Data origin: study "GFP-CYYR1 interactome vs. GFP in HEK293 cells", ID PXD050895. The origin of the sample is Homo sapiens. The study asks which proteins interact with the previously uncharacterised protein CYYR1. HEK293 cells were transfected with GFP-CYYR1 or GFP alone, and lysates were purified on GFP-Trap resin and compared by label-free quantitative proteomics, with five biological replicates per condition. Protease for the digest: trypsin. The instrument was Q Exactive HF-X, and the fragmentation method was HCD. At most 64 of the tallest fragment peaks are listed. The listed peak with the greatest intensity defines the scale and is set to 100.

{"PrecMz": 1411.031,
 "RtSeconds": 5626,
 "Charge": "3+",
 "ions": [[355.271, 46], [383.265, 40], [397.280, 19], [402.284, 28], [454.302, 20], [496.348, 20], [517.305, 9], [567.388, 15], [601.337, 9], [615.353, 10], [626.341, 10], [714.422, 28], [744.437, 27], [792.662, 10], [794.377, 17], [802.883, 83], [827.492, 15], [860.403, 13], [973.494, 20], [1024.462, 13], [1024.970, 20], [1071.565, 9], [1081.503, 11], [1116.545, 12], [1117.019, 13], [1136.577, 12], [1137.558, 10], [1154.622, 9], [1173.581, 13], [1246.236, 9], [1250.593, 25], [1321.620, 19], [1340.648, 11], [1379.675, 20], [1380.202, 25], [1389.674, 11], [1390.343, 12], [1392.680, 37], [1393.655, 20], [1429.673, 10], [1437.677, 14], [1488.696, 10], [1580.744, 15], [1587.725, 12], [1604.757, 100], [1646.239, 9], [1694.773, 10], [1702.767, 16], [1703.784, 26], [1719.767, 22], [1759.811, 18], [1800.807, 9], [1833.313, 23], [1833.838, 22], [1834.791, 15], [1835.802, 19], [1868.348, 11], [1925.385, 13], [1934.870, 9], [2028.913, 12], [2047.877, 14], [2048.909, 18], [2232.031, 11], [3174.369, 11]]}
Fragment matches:
383.265,b4+
397.280,int. LGIL
402.284,y3+
496.348,b5+
517.305,y4+
567.388,b6+
714.422,b7+
744.437,y6+
794.377,y14-NH3++
802.883,y14++
827.492,b8+
860.403,y15++
973.494,y8+
1024.462,y18++
1024.970,y18++ isotope
1071.565,b10+
1116.545,y20++
1136.577,y9+
1250.593,y10+
1321.620,y11+
1340.648,b13-H2O+
1379.675,y24++
1392.680,y12+
1580.744,y28++
1587.725,y14-NH3+
1604.757,y14+
1702.767,y30++
1719.767,y15+
1834.791,y16+
1835.802,y16+ isotope
1868.348,y33++
2047.877,y18+
2232.031,y20+
Interpretation: VLGILAM[Oxidation]IDEGETDWKVIAINVDDPDAANYNDINDVKR (confidence 99%)
PTMs: oxidation on M7 | Formula: C184H292N48O64S | Calculated monoisotopic mass: 4230.0791 Da | Bond coverage: 20 of 37 | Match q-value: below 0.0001 | Precursor neutral mass: 4230.071 Da | Order not shown by the fragments: V1-I4, D9-E10, G11-D14, W15-I18, A19-I20, N21-V22, P25-D26, N31-D32, I33-N34, V36-R38